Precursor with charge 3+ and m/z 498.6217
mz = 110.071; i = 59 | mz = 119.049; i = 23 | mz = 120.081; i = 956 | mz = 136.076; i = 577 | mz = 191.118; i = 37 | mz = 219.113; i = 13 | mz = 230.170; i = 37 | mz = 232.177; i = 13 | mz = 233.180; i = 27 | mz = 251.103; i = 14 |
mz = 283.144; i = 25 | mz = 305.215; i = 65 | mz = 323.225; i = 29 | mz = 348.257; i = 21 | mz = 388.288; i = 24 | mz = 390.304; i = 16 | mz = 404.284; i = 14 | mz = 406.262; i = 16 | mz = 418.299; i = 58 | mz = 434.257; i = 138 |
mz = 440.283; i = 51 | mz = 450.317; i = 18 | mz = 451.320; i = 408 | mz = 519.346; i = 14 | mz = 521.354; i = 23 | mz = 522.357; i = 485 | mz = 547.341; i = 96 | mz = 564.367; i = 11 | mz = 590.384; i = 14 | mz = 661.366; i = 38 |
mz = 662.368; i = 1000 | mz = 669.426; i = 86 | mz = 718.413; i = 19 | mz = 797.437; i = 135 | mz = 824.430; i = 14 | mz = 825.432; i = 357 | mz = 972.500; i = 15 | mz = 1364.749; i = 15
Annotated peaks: 451.320 -> y1 +K(tmtpro), 522.357 -> y2 +A, 669.426 -> y3 +F, 434.257 -> b1 +(tmtpro)-E, 547.341 -> b2 +L, 662.368 -> b3 +N(deam), 825.432 -> b4 +Y, 972.500 -> b5 +F, 406.262 -> a1, 519.346 -> a2, 797.437 -> a4, 191.118 -> int(FA-CO), 219.113 -> int(FA), 120.081 -> imm. F, 136.076 -> imm. Y, 305.215 -> whole tag
Peptide: (tmtpro)-ELN(deam)YFAK(tmtpro)
Assignment confidence: almost certain
Formula: C58[13C]14H110N10[15N]4O19 | Matched intensity: 89% | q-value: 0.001 | From protein: Phosphoglycerate kinase 1 (Pgk1, P16617) | Residues: 193-199

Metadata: The origin of the sample is Rattus norvegicus. Conditions of this sample: material: hippocampus; time: aged (70 weeks old at start); tmt mix: ethanol gavage and water gavage rats; fraction: 3. The enzyme used for digestion was trypsin. What were the spectra measured on? Q Exactive HF.